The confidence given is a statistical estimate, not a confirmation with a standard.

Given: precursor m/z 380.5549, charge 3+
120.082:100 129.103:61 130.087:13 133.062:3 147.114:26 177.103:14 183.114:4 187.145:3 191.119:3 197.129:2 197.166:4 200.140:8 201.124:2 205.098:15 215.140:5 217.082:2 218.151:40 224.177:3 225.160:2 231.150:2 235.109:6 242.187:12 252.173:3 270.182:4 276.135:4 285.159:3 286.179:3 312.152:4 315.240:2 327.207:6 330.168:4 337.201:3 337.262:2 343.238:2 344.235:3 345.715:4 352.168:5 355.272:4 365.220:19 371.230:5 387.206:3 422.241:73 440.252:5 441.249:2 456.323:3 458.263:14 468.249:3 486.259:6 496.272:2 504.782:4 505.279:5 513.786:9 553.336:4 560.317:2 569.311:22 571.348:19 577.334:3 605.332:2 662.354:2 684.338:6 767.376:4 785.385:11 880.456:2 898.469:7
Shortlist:
#1 LKLTDFGFAK (0.70)
#2 IKLTDFGFAK (0.25)
Mass alone cannot separate the I and L versions.
Explained peaks (top candidate): 147.114: y1, 218.151: y2, 365.220: y3, 183.114: y3++, 422.241: y4, 569.311: y5, 285.159: y5++, 684.338: y6, 785.385: y7, 898.469: y8, 513.786: y9++, 242.187: b2, 355.272: b3, 456.323: b4, 571.348: b5, 286.179: b5++, 129.103: y1-H2O, 130.087: y1-NH3, 200.140: y2-H2O, 201.124: y2-NH3, 767.376: y7-H2O, 880.456: y8-H2O, 504.782: y9-H2O++, 224.177: b2-H2O, 225.160: b2-NH3, 337.262: b3-H2O, 553.336: b5-H2O, 177.103: int. FG-CO, 187.145: int. LT-CO, 197.129: int. LT-H2O, 205.098: int. FG, 215.140: int. LT, 217.082: int. TD, 276.135: int. GFA, 330.168: int. LTD, 343.238: int. KLT, 352.168: int. FGF, 458.263: int. KLTD, 120.082: immonium F, 505.279: y9-H2O++ isotope

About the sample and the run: Material from Homo sapiens was analysed. Ions fragmented via HCD.